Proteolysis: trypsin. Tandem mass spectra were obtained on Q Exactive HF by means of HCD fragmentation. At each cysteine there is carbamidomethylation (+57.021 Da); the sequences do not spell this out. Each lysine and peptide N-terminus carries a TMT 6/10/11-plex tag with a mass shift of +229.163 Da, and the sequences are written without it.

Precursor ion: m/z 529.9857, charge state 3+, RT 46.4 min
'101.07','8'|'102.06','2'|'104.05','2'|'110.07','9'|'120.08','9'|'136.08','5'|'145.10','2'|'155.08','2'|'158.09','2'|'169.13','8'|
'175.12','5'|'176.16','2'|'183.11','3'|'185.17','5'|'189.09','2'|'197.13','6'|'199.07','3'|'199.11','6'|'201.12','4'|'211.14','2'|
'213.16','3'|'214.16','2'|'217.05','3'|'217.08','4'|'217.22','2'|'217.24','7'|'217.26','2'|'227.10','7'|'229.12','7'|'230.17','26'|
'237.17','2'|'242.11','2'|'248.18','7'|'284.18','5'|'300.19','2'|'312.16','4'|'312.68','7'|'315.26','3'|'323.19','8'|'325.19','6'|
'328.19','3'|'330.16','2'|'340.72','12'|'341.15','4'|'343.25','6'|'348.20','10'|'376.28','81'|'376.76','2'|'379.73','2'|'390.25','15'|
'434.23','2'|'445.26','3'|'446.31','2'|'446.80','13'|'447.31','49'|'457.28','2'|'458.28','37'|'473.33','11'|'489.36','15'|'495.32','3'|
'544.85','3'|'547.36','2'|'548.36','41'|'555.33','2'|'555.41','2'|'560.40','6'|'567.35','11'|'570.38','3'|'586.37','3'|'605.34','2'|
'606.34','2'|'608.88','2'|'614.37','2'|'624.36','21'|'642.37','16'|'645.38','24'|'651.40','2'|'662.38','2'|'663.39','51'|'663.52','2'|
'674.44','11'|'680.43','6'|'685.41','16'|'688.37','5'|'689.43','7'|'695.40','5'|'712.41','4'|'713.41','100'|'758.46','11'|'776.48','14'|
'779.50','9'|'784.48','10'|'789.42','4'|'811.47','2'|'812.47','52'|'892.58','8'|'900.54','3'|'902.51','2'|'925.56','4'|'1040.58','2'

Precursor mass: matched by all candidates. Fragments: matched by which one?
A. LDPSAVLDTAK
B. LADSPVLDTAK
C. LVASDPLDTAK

It is A, LDPSAVLDTAK. Matched b and y fragment ions: 13 for A, 10 for B and 9 for C.

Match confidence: 99%
Assigned peaks:
185.17: internal VL-CO
189.09: internal DT-CO
199.07: internal DT-H2O
201.12: internal LD-CO
213.16: internal VL
217.08: internal DT
229.12: internal LD
230.17: intact tag
312.16: internal LDT-H2O
315.26: a1+
323.19: y4-H2O++
328.19: internal VLD
330.16: internal LDT
343.25: b1+
376.28: y1+
379.73: y5-H2O++
447.31: y2+
458.28: b2+
548.36: y3+
555.33: b3+
614.37: a4+
624.36: b4-H2O+
642.37: b4+
645.38: y4-H2O+
663.39: y4+
685.41: a5+
695.40: b5-H2O+
713.41: b5+
758.46: y5-H2O+
776.48: y5+
784.48: a6+
812.47: b6+
925.56: b7+
1040.58: b8+
Likely also present: ISHLVLPVQPENALK, charge 4, m/z 529.83; its peaks: y2+ 489.36, y3+ 560.40, b3+ 567.35, y4+ 674.44, b4+ 680.43, b5+ 779.50, b6+ 892.58, y6+ 900.54